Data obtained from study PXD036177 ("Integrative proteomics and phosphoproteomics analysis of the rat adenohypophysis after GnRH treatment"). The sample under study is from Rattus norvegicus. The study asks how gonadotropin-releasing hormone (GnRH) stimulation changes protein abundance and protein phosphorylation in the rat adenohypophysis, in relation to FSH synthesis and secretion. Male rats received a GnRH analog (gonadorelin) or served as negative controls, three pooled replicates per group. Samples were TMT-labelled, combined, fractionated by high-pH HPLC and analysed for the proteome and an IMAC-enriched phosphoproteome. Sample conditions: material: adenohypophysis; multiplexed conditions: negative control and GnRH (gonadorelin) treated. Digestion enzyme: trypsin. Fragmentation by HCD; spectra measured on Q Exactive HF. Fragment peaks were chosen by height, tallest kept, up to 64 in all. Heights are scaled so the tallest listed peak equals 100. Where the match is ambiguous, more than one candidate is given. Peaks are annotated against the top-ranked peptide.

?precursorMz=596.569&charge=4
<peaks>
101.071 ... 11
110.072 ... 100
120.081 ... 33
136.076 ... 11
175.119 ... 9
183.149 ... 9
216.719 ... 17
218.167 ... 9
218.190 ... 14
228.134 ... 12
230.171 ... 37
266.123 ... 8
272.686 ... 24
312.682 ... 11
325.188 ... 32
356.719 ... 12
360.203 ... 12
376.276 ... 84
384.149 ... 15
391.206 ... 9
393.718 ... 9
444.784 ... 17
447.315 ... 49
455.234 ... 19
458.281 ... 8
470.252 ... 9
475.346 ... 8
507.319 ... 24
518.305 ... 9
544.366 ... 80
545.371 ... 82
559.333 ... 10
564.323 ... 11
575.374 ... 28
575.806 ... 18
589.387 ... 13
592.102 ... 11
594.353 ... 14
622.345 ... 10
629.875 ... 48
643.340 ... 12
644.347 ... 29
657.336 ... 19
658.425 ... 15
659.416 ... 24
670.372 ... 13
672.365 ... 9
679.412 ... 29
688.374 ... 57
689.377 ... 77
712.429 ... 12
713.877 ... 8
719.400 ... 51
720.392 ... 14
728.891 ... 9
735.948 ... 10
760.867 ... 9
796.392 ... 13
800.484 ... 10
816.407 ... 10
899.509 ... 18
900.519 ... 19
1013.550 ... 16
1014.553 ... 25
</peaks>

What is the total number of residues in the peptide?
It contains 16 residues.

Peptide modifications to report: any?
Yes, the following: a TMT 6/10/11-plex tag on the N-terminus and a TMT 6/10/11-plex tag on K16.

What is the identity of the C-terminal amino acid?
K, lysine.

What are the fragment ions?
376.276,y(1)
507.319,y(2)
622.345,y(3)
719.400,y(4)
360.203,y(4)^2
644.347,b(4)
391.206,b(5)^2
455.234,b(6)^2
575.806,b(8)^2
657.336,b(9)^2
713.877,b(10)^2
470.252,y(6)-H2O^2
672.365,y(9)-H2O^2
728.891,y(10)-H2O^2
101.071,imm(Q)
110.072,imm(H)
136.076,imm(Y)
230.171,tag ion

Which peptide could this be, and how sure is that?
[TMT6plex]-ADLDHQLQYLHTPDMK[TMT6plex]
Est. probability: 99%

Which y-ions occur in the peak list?
y1, y2, y3 and y4.

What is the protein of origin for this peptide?
Structural maintenance of chromosomes flexible hinge domain containing 1 (Smchd1, A0A8I6GAU4), residues 2010 to 2025; it is shared, with other genes numbering 1.